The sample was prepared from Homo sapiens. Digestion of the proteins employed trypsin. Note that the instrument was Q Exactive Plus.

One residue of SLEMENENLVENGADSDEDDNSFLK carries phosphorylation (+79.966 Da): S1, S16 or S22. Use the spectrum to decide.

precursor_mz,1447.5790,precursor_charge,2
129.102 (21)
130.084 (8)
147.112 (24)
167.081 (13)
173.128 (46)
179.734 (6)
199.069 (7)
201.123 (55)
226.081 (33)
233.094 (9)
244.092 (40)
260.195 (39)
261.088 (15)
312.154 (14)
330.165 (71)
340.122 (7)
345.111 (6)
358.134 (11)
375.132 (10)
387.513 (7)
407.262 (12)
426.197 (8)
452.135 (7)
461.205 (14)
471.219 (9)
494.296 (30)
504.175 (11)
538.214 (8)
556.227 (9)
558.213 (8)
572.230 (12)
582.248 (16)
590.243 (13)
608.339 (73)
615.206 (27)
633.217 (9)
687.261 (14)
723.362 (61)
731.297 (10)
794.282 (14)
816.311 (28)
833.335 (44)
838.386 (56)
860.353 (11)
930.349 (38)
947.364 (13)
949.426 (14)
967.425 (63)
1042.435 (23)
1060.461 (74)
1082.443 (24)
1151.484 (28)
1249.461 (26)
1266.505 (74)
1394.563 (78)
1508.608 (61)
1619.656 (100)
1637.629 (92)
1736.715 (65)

A modification at S16 accounts for y(5)+ at 608.339, y(6)+ at 723.362 and y(8)+ at 967.425, whereas one at S22 does not. The ion evidence from b(2)+ at 201.123, b(3)+ at 330.165 and b(9)+ at 1060.461 matches a modified S16 and not a modification on S1. The modification is assigned to S16: SLEMENENLVENGADS(ph)DEDDNSFLK.

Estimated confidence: secure
Ion assignments: y(1)+ at 147.112, y(2)+ at 260.195, y(3)+ at 407.262, y(4)+ at 494.296, y(5)+ at 608.339, y(6)+ at 723.362, y(7)+ at 838.386, y(8)+ at 967.425, y(9)+ at 1082.443, y(10)+ at 1249.461, b(2)+ at 201.123, b(3)+ at 330.165, b(4)+ at 461.205, b(5)+ at 590.243, b(7)+ at 833.335, b(8)+ at 947.364, b(9)+ at 1060.461, y(1)-H2O+ at 129.102, y(1)-NH3+ at 130.084, y(8)-H2O+ at 949.426, y(10)-H3PO4+ at 1151.484, y(11)-H3PO4+ at 1266.505, y(13)-H3PO4+ at 1394.563, y(14)-H3PO4+ at 1508.608, y(15)-H3PO4+ at 1637.629, y(16)-H3PO4+ at 1736.715, b(3)-H2O+ at 312.154, b(5)-H2O+ at 572.230, b(6)-NH3+ at 687.261, b(7)-NH3+ at 816.311, b(8)-NH3+ at 930.349, b(9)-H2O+ at 1042.435, a(2)+ at 173.128, internal EN-H2O at 226.081, internal EM-CO at 233.094, internal EN at 244.092, internal EM at 261.088, internal NEN-H2O at 340.122, internal NEN at 358.134, internal MEN at 375.132, internal NENL at 471.219, internal EMEN at 504.175